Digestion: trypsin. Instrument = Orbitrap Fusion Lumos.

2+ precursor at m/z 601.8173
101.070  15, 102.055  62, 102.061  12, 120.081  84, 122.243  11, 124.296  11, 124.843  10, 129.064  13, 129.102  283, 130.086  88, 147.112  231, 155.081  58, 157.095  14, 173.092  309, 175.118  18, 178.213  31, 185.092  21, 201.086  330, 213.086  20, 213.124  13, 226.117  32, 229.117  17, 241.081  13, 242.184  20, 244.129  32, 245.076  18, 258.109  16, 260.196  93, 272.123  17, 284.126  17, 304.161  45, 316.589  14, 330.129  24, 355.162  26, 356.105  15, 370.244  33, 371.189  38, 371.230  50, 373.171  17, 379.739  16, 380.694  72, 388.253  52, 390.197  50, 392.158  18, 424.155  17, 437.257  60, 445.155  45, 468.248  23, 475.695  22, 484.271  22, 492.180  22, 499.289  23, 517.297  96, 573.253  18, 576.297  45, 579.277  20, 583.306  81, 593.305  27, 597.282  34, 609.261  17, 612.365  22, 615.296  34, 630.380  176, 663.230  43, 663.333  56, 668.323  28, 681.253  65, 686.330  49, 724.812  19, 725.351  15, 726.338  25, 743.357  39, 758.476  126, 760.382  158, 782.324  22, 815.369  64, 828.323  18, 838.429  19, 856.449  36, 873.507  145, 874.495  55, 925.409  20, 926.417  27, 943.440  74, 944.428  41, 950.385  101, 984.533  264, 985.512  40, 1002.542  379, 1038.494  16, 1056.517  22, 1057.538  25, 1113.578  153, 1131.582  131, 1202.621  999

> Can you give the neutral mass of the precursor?
The calculation (m/z − 1.00728) × 2 returns 1201.620 Da.

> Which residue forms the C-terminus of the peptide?
K, lysine.

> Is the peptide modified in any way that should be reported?
No modifications to list.

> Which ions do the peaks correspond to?
147.11 (y1); 260.20 (y2); 388.25 (y3); 517.30 (y4); 630.38 (y5); 758.48 (y6); 379.74 (y6²⁺); 873.51 (y7); 437.26 (y7²⁺); 1002.54 (y8); 1131.58 (y9); 201.09 (b2); 330.13 (b3); 445.16 (b4); 573.25 (b5); 686.33 (b6); 815.37 (b7); 943.44 (b8); 1056.52 (b9); 129.10 (y1-H2O); 130.09 (y1-NH3); 242.18 (y2-H2O); 370.24 (y3-H2O); 371.23 (y3-NH3); 499.29 (y4-H2O); 612.37 (y5-H2O); 984.53 (y8-H2O); 985.51 (y8-NH3); 1113.58 (y9-H2O); 668.32 (b6-H2O); 926.42 (b8-NH3); 1038.49 (b9-H2O); 173.09 (a2); 593.31 (precursor-NH3²⁺); 1202.62 (precursor); 244.13 (DK internal); 245.08 (ED internal); 258.11 (EQ internal); 355.16 (EDK-H2O internal); 371.19 (LEQ internal); 373.17 (EDK internal); 101.07 (imm. Q); 102.06 (imm. E)

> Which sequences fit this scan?
AEEDKLEQIK
Match probability: 99%

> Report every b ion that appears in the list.
b2, b3, b4, b5, b6, b7, b8 and b9.

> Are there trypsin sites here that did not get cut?
1 missed: after K5.